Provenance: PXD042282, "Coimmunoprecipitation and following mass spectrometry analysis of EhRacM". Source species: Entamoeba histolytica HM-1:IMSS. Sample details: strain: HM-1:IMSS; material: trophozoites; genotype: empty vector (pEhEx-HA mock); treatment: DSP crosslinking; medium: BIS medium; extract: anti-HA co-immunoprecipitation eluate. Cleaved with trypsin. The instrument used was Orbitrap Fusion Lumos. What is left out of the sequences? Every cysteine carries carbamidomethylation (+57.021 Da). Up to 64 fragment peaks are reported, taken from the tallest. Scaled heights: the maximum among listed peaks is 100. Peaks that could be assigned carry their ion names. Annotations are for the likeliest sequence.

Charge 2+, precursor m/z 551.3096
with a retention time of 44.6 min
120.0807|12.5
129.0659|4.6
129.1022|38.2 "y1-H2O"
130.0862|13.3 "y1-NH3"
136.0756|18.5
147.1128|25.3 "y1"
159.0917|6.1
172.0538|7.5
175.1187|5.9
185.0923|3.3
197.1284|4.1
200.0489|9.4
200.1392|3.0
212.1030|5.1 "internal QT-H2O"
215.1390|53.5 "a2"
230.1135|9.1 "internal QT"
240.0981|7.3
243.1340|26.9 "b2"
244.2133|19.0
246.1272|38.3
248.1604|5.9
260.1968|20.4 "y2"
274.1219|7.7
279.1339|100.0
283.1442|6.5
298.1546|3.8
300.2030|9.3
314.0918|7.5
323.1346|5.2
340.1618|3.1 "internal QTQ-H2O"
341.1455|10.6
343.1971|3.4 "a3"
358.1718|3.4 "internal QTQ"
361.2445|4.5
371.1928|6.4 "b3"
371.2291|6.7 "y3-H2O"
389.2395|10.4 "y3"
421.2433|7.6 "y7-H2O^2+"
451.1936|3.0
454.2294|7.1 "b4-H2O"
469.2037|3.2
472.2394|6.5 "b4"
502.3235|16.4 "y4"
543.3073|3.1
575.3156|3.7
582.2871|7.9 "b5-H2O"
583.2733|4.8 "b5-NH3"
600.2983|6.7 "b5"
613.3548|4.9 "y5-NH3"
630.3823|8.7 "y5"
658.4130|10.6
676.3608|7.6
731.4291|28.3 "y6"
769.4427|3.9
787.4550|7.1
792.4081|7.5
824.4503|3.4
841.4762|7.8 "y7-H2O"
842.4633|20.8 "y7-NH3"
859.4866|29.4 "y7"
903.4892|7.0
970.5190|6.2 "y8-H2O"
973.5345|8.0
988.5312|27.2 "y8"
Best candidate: IEQTQLELK, 99%
Modified residues: none
Molecular formula: C48H84N12O17
Precursor error: -2.8 ppm
Share of listed intensity explained: 53%
Cleavages seen: 8 of 8
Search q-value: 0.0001
Protein: Cortexillin, putative (EHI_191900, C4M741)
Residues: 488-496
Precursor neutral mass: 1100.605 Da